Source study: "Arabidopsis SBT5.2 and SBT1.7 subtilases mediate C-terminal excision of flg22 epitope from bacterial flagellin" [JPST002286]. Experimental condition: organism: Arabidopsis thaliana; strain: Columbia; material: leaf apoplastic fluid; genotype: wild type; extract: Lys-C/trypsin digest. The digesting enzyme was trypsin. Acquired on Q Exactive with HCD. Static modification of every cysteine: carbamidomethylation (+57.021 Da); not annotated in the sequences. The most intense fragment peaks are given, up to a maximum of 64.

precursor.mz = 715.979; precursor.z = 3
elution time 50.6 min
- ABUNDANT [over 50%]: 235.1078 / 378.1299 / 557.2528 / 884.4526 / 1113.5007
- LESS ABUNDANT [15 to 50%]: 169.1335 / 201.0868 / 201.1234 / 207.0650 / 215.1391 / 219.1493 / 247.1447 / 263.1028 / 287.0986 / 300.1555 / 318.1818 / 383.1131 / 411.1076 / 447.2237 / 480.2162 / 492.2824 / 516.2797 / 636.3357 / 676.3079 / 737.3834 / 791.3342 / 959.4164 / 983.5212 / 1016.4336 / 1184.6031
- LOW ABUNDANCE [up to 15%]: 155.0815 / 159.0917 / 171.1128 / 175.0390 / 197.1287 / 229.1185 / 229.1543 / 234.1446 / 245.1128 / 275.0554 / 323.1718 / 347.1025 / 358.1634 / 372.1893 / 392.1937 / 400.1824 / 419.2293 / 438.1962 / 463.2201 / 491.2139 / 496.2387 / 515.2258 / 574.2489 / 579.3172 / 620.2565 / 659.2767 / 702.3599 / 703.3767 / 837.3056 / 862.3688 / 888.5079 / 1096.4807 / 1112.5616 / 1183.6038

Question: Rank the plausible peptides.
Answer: DFDIEGCPVPGPADCPANSK (0.99)

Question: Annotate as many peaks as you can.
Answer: y(2) 234.14, y(4) 419.23, y(5) 516.28, y(6) 676.31, y(7) 791.33, y(8) 862.37, y(9) 959.42, y(9)^2 480.22, y(11) 1113.50, y(11)^2 557.25, b(2) 263.10, b(3) 378.13, b(4) 491.21, b(5) 620.26, b(7) 837.31, y(11)-17 1096.48, a(2) 235.11, a(4) 463.22, internal-PG 155.08, internal-PV-28 169.13, internal-PV 197.13, internal-DI-28 201.12, internal-DI 229.12, internal-IEG 300.16, internal-PGPA 323.17, internal-EGC 347.10, internal-DIE 358.16, internal-PGPAD 438.20

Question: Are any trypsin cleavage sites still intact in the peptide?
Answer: Count: 0.

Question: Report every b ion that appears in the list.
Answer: b2, b3, b4, b5 and b7.

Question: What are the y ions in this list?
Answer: y2, y4, y5, y6, y7, y8, y9 and y11.

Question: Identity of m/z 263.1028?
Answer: Assignment for m/z 263.1028: b(2), i.e. the first 2 residues (DF), charge 1+.